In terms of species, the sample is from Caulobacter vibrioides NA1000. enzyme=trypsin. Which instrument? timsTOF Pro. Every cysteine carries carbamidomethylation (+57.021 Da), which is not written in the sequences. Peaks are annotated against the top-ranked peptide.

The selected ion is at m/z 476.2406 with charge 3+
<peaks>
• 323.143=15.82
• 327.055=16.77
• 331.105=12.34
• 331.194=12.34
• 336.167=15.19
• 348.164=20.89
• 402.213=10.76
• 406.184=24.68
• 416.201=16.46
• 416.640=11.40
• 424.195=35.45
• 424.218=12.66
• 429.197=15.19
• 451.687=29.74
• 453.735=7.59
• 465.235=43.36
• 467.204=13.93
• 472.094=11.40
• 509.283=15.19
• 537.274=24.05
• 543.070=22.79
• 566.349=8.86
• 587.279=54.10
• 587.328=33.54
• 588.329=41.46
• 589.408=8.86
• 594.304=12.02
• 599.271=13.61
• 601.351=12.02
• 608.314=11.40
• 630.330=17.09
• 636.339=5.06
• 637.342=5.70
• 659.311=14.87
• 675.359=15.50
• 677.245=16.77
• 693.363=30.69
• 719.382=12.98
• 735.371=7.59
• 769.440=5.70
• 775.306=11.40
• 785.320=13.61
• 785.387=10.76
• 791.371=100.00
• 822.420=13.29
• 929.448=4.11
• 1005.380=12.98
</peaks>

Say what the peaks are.
424.218  y4
587.279  y5 +Y
791.371  y7 +GF
323.143  b3 +AHN
424.195  b4 +T
537.274  b5 +L
636.339  b6 +V
693.363  b7 +G
406.184  b4-18
675.359  b7-18
822.420  b8-18
509.283  a5

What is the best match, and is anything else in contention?
AHNTLVGFYGYGK
Reliability: 0.99

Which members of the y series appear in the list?
y4, y5 and y7.

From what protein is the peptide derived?
TonB-dependent receptor (CCNA_03227, A0A0H3CB54), residues 476 to 488.